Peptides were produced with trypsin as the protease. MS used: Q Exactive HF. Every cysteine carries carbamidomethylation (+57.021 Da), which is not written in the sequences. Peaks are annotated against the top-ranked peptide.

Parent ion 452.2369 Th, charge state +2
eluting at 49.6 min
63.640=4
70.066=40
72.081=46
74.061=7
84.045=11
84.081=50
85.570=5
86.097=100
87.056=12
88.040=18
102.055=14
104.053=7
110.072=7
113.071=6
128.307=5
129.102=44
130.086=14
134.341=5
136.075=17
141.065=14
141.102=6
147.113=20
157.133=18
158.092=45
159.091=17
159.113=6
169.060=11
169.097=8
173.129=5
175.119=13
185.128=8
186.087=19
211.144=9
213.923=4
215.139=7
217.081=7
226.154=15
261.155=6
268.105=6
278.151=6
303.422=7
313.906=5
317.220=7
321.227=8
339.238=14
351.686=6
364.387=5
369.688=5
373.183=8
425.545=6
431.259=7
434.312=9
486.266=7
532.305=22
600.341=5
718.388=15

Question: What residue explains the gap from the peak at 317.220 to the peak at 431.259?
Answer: A gap of 114.039 fits asparagine (N), residue mass 114.043.

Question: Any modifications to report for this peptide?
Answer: No, none to report.

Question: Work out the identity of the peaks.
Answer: [(147.113, "y1 +K"), (317.220, "y3 +GL"), (431.259, "y4 +N"), (532.305, "y5 +T"), (718.388, "y6 +W"), (186.087, "b2 +NA"), (129.102, "y1-H2O"), (130.086, "y1-NH3"), (169.060, "b2-NH3"), (87.056, "a1"), (158.092, "a2"), (74.061, "immonium T"), (84.081, "immonium K-NH3"), (86.097, "immonium L/I"), (159.091, "immonium W")]

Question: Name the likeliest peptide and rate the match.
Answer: NAWTNGLK
Confidence: high, 99%
Other contenders: n/a

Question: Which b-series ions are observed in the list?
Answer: b2.

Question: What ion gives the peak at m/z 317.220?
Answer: m/z 317.220 corresponds to y3, i.e. the last 3 residues (GLK), charge 1+.

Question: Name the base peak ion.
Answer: mz=86.097; ion=immonium L/I; description=the immonium ion of leucine or isoleucine

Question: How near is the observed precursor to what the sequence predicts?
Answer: Error in ppm: -2.0 (calculated m/z 452.2378).